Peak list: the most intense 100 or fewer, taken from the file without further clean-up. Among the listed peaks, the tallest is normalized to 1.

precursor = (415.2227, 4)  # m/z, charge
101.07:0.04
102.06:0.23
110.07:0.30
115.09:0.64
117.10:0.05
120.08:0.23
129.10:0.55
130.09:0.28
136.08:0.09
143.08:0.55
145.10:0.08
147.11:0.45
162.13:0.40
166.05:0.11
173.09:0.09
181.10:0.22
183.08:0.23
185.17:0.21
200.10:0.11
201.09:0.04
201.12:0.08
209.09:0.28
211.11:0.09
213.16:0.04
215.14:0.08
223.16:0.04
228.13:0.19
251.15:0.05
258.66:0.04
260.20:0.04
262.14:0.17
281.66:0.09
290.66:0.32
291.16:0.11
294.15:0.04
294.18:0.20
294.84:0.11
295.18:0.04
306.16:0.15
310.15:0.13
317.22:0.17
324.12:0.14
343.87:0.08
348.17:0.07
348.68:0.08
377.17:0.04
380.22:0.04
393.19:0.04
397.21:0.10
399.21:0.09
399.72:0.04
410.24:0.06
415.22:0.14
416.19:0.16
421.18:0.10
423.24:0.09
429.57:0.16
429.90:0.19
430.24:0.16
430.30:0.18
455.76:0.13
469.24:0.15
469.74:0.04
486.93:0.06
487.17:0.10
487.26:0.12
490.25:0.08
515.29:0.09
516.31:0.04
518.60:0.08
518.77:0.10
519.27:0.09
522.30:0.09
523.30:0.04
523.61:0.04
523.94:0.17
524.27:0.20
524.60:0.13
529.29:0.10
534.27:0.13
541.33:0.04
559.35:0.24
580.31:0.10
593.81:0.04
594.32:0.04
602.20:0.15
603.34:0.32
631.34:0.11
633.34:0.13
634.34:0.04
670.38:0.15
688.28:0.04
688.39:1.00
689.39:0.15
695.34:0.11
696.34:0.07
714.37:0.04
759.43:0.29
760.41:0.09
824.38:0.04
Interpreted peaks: 129.10 (y1-H2O); 147.11 (y1); 290.66 (y5++); 110.07 (imm H); 130.09 (y1-NH3); 102.06 (imm E); 183.08 (b2-NH3); 429.90 (y11+++ isotope); 429.57 (y11+++); 430.24 (y11+++ 2nd isotope); 469.24 (y8++); 415.22 (precursor++++); 631.34 (y6-CH4SO); 200.10 (b2); 291.16 (y5++ isotope); 695.34 (y6); 580.31 (y5); 518.77 (y9++); 281.66 (y5-H2O++); 519.27 (y9++ isotope); 348.17 (y6++); 696.34 (y6 isotope); 486.93 (y13+++); 824.38 (y7); 469.74 (y8++ isotope); 294.15 (y2); 101.07 (imm Q); 516.31 (y5-CH4SO); 258.66 (y5-CH4SO++)
Match: AQTAHIVLEDGTKM[Oxidation]K
Confidence: 99%
Modifications: oxidation on M14; Theoretical neutral mass: 1656.8505 Da; Mass error: +6.7 ppm; Species: Homo sapiens; Observed mass: 1656.862 Da; Order taken from the database: A1-Q2, T3-A4, H5-I6, G11-K13

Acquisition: The material is from Homo sapiens. Experimental condition: method: Q Exactive, LC-MS/MS. Protein cleavage by trypsin. How were the ions fragmented? By HCD.